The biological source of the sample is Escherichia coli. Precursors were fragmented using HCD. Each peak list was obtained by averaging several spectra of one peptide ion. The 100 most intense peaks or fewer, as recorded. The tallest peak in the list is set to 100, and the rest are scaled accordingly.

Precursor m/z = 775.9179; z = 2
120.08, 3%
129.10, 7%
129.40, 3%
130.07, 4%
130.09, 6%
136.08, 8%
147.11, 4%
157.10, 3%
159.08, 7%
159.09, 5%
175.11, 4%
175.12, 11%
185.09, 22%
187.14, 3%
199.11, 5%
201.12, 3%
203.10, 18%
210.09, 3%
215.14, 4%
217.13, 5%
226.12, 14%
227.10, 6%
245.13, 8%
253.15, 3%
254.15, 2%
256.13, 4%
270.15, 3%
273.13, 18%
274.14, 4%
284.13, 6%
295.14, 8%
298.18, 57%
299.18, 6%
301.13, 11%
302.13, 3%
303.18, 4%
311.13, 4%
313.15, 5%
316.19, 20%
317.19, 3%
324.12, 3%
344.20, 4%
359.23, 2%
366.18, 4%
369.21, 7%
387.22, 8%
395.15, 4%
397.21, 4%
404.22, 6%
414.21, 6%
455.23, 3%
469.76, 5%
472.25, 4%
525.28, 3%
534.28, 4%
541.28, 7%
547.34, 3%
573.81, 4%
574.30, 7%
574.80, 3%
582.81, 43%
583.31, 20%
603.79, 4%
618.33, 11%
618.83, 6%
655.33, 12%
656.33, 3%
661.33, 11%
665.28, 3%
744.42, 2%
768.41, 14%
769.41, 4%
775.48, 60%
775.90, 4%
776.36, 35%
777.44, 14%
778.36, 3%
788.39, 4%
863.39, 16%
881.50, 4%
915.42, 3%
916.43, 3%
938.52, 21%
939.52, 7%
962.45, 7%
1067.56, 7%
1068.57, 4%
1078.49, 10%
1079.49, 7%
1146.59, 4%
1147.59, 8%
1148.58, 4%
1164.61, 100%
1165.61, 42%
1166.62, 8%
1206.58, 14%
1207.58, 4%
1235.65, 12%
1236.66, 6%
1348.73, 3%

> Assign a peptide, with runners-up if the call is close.
* TTLAPEGLLNHTQR: 99%

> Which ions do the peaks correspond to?
| m/z | ion |
|---|---|
| 175.11 | a2 |
| 175.12 | y1 |
| 185.09 | b2-H2O |
| 187.14 | TL-CO internal |
| 199.11 | PE-CO internal |
| 203.10 | b2 |
| 215.14 | TL internal |
| 227.10 | PE internal |
| 284.13 | PEG internal |
| 298.18 | b3-H2O |
| 299.18 | b3-H2O 13C |
| 303.18 | y2 |
| 316.19 | b3 |
| 317.19 | b3 13C |
| 359.23 | a4 |
| 369.21 | b4-H2O |
| 387.22 | b4 |
| 397.21 | PEGL internal |
| 404.22 | y3 |
| 469.76 | y8++ |
| 525.28 | y9-H2O++ |
| 534.28 | y9++ |
| 541.28 | y4 |
| 573.81 | y10-H2O++ |
| 582.81 | y10++ |
| 583.31 | y10++ 13C |
| 618.33 | y11++ |
| 618.83 | y11++ 13C |
| 655.33 | y5 |
| 656.33 | y5 13C |
| 768.41 | y6 |
| 769.41 | y6 13C |
| 881.50 | y7 |
| 938.52 | y8 |
| 939.52 | y8 13C |
| 1067.56 | y9 |
| 1068.57 | y9 13C |
| 1146.59 | y10-H2O |
| 1164.61 | y10 |
| 1165.61 | y10 13C |
| 1166.62 | y10 13C2 |
| 1235.65 | y11 |
| 1236.66 | y11 13C |
| 1348.73 | y12 |